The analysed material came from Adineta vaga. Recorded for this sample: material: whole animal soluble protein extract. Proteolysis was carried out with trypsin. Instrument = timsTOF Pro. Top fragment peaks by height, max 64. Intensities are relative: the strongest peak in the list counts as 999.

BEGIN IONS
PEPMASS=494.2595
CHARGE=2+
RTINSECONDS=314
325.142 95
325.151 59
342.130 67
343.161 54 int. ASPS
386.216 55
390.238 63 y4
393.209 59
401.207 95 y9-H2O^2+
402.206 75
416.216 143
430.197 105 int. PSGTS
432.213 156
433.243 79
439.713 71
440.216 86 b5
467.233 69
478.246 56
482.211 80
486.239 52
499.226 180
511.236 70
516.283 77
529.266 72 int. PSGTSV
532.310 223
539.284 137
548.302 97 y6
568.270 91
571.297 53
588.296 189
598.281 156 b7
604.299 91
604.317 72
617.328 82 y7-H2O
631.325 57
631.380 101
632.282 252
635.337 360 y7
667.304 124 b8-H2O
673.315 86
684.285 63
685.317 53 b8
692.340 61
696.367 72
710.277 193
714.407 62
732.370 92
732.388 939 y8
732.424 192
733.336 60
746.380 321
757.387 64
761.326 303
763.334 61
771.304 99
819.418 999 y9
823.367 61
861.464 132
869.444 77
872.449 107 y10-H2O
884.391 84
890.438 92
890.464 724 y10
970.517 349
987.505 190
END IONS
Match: PASPSGTSVGK
How sure: 0.99
Mods: none | Calculated mass: 986.5033 Da | Precursor error: +1.2 ppm | Matched intensity: 43% | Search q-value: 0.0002 | Measured neutral mass: 986.504 Da | Residues the ladder does not order: G6-T7, V9-K11